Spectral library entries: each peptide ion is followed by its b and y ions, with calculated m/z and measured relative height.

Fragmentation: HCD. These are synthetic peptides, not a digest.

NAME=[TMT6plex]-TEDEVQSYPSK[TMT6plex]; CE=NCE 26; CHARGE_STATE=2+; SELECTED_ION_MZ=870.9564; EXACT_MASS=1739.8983
|peak_mz|height|assignment|
|---:|---:|---:|
|331.22|91|b1|
|376.28|121|y1|
|460.26|121|b2|
|560.36|1000|y3|
|575.29|545|b3|
|704.33|212|b4|
|723.42|212|y4|
|803.40|273|b5|
|810.46|242|y5|
|931.46|273|b6|
|938.51|242|y6|
|1018.49|242|b7|
|1037.58|151|y7|
|1166.63|394|y8|
|1181.55|424|b8|
|1281.65|91|y9|
|1365.64|61|b10|
|1410.69|61|y10|

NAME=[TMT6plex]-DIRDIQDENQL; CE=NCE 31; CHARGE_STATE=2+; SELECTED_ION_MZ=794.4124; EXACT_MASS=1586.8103
|peak_mz|height|assignment|
|---:|---:|---:|
|132.10|10|y1|
|260.16|60|y2|
|345.20|430|b1|
|374.20|40|y3|
|421.75|20|b5++|
|458.28|40|b2|
|485.78|100|b6++|
|503.25|10|y4|
|543.29|1000|b7++|
|607.81|200|b8++|
|614.38|30|b3|
|664.84|360|b9++|
|728.87|580|b10++|
|746.33|10|y6|
|842.49|40|b5|
|859.42|20|y7|
|970.55|40|b6|
|1085.58|80|b7|
|1130.54|30|y9|
|1214.62|50|b8|
|1243.63|140|y10|
|1328.66|90|b9|

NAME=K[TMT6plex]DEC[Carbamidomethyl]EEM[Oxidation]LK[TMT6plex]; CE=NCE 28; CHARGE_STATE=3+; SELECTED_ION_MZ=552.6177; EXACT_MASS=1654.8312
|peak_mz|height|assignment|
|---:|---:|---:|
|245.18|10|y2++|
|301.67|70|b3++|
|318.70|110|y3++|
|376.28|1000|y1|
|381.69|70|b4++|
|383.22|80|y4++|
|446.21|90|b5++|
|447.74|10|y5++|
|473.29|230|b2|
|489.36|670|y2|
|510.73|180|b6++|
|527.76|30|y6++|
|584.25|120|b7++|
|602.33|380|b3|
|636.40|310|y3|
|640.79|20|b8++|
|762.37|180|b4|
|765.44|140|y4|
|891.41|140|b5|
|894.48|40|y5|
|1020.45|60|b6|
|1167.49|10|b7|

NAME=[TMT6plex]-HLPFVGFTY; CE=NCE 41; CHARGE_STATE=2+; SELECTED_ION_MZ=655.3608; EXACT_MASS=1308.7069
|peak_mz|height|assignment|
|---:|---:|---:|
|182.08|140|y1|
|283.13|120|y2|
|362.72|130|b4++|
|367.23|580|b1|
|412.26|10|b5++|
|440.77|30|b6++|
|480.31|1000|b2|
|577.37|40|b3|
|724.43|220|b4|
|823.50|40|b5|
|880.52|90|b6|

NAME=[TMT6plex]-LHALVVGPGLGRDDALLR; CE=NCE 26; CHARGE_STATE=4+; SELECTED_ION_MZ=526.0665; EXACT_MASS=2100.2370
|peak_mz|height|assignment|
|---:|---:|---:|
|175.12|30|y1|
|240.66|90|b2++|
|276.18|280|b3++|
|332.72|610|b4++|
|343.25|10|b1|
|382.26|560|b5++|
|394.89|140|y11+++|
|413.90|50|y12+++|
|431.79|100|b6++|
|446.92|30|y13+++|
|458.25|20|y8++|
|460.30|110|b7++|
|472.32|30|y4|
|479.94|20|y14+++|
|480.31|110|b2|
|514.80|10|y9++|
|543.31|50|y10++|
|551.35|190|b3|
|587.35|20|y5|
|591.83|490|y11++|
|620.34|1000|y12++|
|664.43|150|b4|
|669.88|960|y13++|
|719.41|500|y14++|
|763.50|90|b5|
|775.95|120|y15++|
|811.47|20|y16++|
|862.57|20|b6|
|919.59|20|b7|

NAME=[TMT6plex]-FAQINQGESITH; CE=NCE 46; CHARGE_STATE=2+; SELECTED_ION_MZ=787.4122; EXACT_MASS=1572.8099
|peak_mz|height|assignment|
|---:|---:|---:|
|156.08|720|y1|
|257.12|170|y2|
|377.24|310|b1|
|448.28|440|b2|
|457.24|10|y4|
|576.33|1000|b3|
|689.42|220|b4|
|803.46|200|b5|
|931.52|50|b6|
|988.54|60|b7|
|1117.58|40|b8|